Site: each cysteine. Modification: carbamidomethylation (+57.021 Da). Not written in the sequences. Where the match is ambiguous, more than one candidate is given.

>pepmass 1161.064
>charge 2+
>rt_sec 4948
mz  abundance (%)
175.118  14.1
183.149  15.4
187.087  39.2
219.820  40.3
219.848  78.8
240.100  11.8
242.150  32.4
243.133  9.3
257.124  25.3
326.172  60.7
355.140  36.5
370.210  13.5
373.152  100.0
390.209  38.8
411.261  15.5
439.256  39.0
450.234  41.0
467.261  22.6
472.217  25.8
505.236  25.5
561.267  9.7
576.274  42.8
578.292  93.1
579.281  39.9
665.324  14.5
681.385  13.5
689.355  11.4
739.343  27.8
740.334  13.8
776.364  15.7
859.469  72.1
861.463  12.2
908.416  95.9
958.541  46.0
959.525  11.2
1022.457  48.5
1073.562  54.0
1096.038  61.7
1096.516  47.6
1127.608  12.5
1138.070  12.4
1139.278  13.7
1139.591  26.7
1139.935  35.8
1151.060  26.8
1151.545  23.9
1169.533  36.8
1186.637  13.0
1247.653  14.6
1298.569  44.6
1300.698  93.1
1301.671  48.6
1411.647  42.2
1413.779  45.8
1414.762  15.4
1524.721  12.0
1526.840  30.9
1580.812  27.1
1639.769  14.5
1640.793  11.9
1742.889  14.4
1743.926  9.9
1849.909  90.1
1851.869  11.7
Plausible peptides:
#1 EGWVPIDILEFNPTMSSSNGK	0.99
Theoretical neutral mass: 2320.1045 Da; Explained intensity: 33%; Bonds covered: 10 of 20; Protein match: Protein Obscurin (Obsc, A8DYP0); Precursor neutral mass: 2320.113 Da
Assigned peaks: 326.172 is PID internal | 355.140 is b3-H2O | 373.152 is b3 | 439.256 is PIDI internal | 472.217 is b4 | 561.267 is y6-H2O | 579.281 is y6 | 681.385 is PIDILE internal | 908.416 is y9 | 1022.457 is y10 | 1169.533 is y11 | 1298.569 is y12 | 1411.647 is y13 | 1524.721 is y14 | 1639.769 is y15 | 1849.909 is y17

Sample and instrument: The sample derives from Drosophila melanogaster. Sample conditions: material: flight muscle. Digestion protease: trypsin. MS/MS on Q Exactive HF, fragmentation by HCD.